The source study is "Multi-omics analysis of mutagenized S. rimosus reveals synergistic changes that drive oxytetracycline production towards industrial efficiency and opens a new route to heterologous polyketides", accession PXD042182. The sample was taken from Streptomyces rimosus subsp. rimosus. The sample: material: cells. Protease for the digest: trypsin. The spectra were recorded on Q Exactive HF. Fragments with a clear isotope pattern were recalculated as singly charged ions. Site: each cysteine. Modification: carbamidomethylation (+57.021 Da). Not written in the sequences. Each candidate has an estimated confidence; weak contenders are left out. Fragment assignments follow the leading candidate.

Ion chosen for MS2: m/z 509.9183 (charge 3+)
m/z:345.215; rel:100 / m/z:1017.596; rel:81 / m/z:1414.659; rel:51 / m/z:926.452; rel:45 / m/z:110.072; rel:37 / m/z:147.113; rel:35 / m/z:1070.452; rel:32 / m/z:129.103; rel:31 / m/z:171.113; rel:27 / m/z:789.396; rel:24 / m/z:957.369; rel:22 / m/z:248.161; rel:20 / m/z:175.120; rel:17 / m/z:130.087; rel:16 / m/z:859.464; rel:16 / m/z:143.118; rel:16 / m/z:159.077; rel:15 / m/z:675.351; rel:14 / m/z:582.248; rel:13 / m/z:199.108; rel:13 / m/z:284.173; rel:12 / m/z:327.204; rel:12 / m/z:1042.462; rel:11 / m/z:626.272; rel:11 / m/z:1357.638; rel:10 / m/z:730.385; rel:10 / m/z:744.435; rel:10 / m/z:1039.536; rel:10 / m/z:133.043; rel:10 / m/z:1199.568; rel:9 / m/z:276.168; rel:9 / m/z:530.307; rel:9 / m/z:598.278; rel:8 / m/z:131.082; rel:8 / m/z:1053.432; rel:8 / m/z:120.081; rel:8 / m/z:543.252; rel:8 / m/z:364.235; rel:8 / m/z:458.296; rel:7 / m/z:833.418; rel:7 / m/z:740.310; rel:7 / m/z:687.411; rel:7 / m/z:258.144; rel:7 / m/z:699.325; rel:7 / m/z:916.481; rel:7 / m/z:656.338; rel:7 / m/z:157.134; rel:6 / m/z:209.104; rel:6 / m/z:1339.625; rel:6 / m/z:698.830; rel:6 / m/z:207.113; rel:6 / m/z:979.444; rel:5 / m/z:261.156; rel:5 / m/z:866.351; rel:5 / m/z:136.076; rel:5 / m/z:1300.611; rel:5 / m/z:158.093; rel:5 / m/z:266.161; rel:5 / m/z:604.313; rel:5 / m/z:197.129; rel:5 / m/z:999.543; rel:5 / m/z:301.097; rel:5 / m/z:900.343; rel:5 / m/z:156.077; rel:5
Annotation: 147.113 y1 +K, 248.161 y2 +T, 345.215 y3 +P, 458.296 y4 +I, 675.351 y6 +GC, 789.396 y7 +N, 926.452 y8 +H, 1039.536 y9 +L, 1199.568 y10 +C, 1300.611 y11 +T, 1357.638 y12 +G, 1414.659 y13 +G, 171.113 b2 +LG, 1070.452 b10, 129.103 y1-H2O, 130.087 y1-NH3, 327.204 y3-H2O, 1339.625 y12-H2O, 698.830 y13-H2O(2+), 699.325 y13-NH3(2+), 1053.432 b10-NH3, 143.118 a2, 1042.462 a10, 131.082 int. GT-CO, 159.077 int. GT, 199.108 int. PT, 110.072 H immonium, 133.043 C(cam) immonium
Rank 1: LGGTCLHNGCIPTK (prob. 0.99)
Monoisotopic mass: 1526.7334 Da; Precursor error: -0.2 ppm; Explained intensity: 62%; Cleavages seen: 12 of 13; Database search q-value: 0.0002; Residues whose order the peaks leave open: G9-C10